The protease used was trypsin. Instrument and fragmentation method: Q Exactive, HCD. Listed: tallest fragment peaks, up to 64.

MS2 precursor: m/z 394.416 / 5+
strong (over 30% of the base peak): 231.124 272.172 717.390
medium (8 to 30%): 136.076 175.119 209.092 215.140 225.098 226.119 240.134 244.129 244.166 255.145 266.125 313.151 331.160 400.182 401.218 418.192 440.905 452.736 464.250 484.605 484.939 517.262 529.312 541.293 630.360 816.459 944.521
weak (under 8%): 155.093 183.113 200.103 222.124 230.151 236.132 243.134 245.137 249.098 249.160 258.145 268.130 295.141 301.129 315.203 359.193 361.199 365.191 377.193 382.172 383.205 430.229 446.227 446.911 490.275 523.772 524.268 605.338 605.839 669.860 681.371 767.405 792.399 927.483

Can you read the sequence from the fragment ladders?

Precursor record: m/z 394.416 | charge 5+ | neutral mass 1967.044 Da.

Stepping through the y ions from the C-terminus, beginning from water plus a proton (19.018):
y1 175.119: +156.101 = R
y2 272.172: +97.053 = P
y3 401.218: +129.046 = E
y4 529.312: +128.094 = K
y5 630.360: +101.048 = T
y6 717.390: +87.030 = S
y7 816.459: +99.069 = V
y8 944.521: +128.062 = Q
Taking the last y ion from MH+ leaves 1023.53 = a stretch of undetermined residues

The b ladder begins at 1.007 (a proton) and is read from the N-terminus:
b2 244.129: +243.122 = possibly D + K, or R + S
b3 331.160: +87.031 = S
b4 418.192: +87.032 = S
b5 517.262: +99.070 = V

From b 517.262, y 944.521 and the neutral mass: 507.28 = a stretch of undetermined residues

Reading, N- to C-terminus: (243.122 Da)SSV(507.28 Da)QVSTKEPR (unresolved stretches are given as masses).

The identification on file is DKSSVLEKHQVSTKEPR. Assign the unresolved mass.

Gap 243.122 -> DK (243.122)
Gap 507.28 -> LEKH (507.281)
Total: 1967.044 Da calculated, 1967.044 Da from the precursor.

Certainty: confident, 99%
Labelled peaks: y1+ (175.119) | LE-CO internal (215.140) | b2-H2O+ (226.119) | TK internal (230.151) | EK-H2O internal (240.134) | LE internal (243.134) | b2+ (244.129) | y2-NH3+ (255.145) | EK internal (258.145) | HQ internal (266.125) | y2+ (272.172) | b3-H2O+ (313.151) | b3+ (331.160) | y6++ (359.193) | y9+++ (361.199) | HQV internal (365.191) | y3-H2O+ (383.205) | b4-H2O+ (400.182) | y3+ (401.218) | b4+ (418.192) | STKE internal (446.227) | b12+++ (446.911) | y8-NH3++ (464.250) | y12+++ (484.605) | y12+++ 13C (484.939) | b5+ (517.262) | y4+ (529.312) | y9++ (541.293) | y10++ (605.338) | y10++ 13C (605.839) | y5+ (630.360) | b12++ (669.860) | y6+ (717.390) | y7+ (816.459) | y8-NH3+ (927.483) | y8+ (944.521)